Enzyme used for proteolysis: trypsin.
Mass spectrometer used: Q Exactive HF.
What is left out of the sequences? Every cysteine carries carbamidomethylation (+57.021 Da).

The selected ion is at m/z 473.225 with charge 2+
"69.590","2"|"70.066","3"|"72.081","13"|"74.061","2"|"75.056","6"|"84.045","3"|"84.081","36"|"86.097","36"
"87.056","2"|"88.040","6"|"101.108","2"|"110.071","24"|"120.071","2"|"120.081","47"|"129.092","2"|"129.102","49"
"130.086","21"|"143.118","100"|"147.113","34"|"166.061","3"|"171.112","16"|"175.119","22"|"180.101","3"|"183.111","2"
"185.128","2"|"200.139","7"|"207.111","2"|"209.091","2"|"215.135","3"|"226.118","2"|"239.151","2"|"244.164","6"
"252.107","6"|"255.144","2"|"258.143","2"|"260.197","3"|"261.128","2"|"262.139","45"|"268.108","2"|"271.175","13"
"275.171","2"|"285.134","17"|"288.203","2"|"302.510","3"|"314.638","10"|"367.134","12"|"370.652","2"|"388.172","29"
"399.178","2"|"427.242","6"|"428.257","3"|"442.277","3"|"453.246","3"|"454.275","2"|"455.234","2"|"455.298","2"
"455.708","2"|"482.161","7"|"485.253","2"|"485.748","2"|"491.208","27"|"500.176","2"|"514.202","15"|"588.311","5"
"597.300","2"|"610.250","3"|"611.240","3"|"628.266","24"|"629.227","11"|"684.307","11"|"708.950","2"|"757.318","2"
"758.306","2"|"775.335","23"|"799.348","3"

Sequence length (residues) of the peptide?
8 amino acid residues.

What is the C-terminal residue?
Residue: lysine (K).

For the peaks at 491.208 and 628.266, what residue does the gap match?
Difference 137.058, in line with histidine (H) (residue mass 137.059).

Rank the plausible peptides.
GIFHNDDK, probability 99%

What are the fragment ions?
84.081 [K-NH3 immonium]; 86.097 [L/I immonium]; 87.056 [N immonium]; 88.040 [D immonium]; 101.108 [K immonium]; 110.071 [H immonium]; 120.081 [F immonium]; 129.102 [y1-H2O]; 130.086 [y1-NH3]; 143.118 [a2]; 147.113 [y1]; 171.112 [b2]; 252.107 [internal HN]; 262.139 [y2]; 285.134 [internal FH]; 314.638 [y5++]; 367.134 [internal HND]; 388.172 [y6++]; 399.178 [internal FHN]; 427.242 [a4]; 455.234 [b4]; 482.161 [internal HNDD]; 491.208 [y4]; 514.202 [internal FHND]; 610.250 [y5-H2O]; 611.240 [y5-NH3]; 628.266 [y5]; 684.307 [b6]; 757.318 [y6-H2O]; 758.306 [y6-NH3]; 775.335 [y6]

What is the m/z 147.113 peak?
Peak m/z 147.113 -> y1: the last residue (K), charge 1+.